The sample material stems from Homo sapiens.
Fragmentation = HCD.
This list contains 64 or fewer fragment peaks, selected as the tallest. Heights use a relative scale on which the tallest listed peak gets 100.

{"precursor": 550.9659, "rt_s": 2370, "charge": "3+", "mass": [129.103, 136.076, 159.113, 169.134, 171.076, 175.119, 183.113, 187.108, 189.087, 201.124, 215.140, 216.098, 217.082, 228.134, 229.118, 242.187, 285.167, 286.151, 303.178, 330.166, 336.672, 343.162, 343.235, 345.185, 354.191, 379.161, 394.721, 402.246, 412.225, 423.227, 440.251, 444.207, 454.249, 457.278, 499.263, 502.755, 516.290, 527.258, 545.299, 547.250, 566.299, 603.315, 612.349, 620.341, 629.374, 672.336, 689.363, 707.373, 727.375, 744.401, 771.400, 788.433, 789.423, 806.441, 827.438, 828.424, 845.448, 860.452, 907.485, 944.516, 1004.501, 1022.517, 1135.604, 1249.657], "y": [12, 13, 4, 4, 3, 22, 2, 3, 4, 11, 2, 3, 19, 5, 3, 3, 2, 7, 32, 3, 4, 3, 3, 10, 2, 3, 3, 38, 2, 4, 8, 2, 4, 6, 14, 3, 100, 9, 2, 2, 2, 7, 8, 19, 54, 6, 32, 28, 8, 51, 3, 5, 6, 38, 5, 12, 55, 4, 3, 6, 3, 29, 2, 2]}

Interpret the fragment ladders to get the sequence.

The precursor, m/z 550.9659 with charge state 3+, has neutral mass 1649.876 Da.

The y series goes from the C-terminus, and its starting value is water plus a proton (19.018):
y1 175.119: +156.101 = R
y2 303.178: +128.059 = Q
y3 402.246: +99.068 = V
y4 516.290: +114.044 = N
y5 629.374: +113.084 = L/I
y6 744.401: +115.027 = D
y7 845.448: +101.047 = T
y8 944.516: +99.068 = V
From the final y ion to the whole peptide (MH+): 706.37 = a gap of unknown composition

From the N-terminus, the b series, with one proton (1.007) as its origin:
b2 242.187: +241.180 = perhaps K + L/I (order unknown)
b3 343.235: +101.048 = T
b4 457.278: +114.043 = N
b5 620.341: +163.063 = Y
b6 707.373: +87.032 = S
b7 806.441: +99.068 = V
b8 907.485: +101.044 = T
b9 1022.517: +115.032 = D
b10 1135.604: +113.087 = L/I

So far the sequence reads {241.180}TNYSVTDLNVQR, with masses in place of the unread parts. Read L as L or I.

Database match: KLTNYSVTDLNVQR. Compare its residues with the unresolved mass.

The gap of 241.180 is KL, calculated 241.179.
The peptide's calculated mass is 1649.874 Da.

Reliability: 0.99
Matched peaks: 136.076 [Y immonium], 159.113 [int. SV-CO], 175.119 [y1], 183.113 [int. VT-H2O], 187.108 [int. SV], 189.087 [int. TD-CO], 201.124 [int. VT], 215.140 [int. LT], 216.098 [int. TN], 217.082 [int. TD], 228.134 [int. LN], 229.118 [int. DL], 242.187 [b2], 285.167 [y2-H2O], 286.151 [y2-NH3], 303.178 [y2], 330.166 [int. TDL], 343.162 [int. DLN], 343.235 [b3], 345.185 [b6-H2O²⁺], 354.191 [b6²⁺], 379.161 [int. TNY], 394.721 [b7-H2O²⁺], 402.246 [y3], 423.227 [y7²⁺], 440.251 [b4-NH3], 444.207 [int. TDLN], 454.249 [b8²⁺], 457.278 [b4], 499.263 [y4-NH3], 502.755 [b9-H2O²⁺], 516.290 [y4], 603.315 [b5-NH3], 612.349 [y5-NH3], 620.341 [b5], 629.374 [y5], 689.363 [b6-H2O], 707.373 [b6], 727.375 [y6-NH3], 744.401 [y6], 788.433 [b7-H2O], 789.423 [b7-NH3], 806.441 [b7], 827.438 [y7-H2O], 828.424 [y7-NH3], 845.448 [y7], 907.485 [b8], 944.516 [y8], 1004.501 [b9-H2O], 1022.517 [b9], 1135.604 [b10]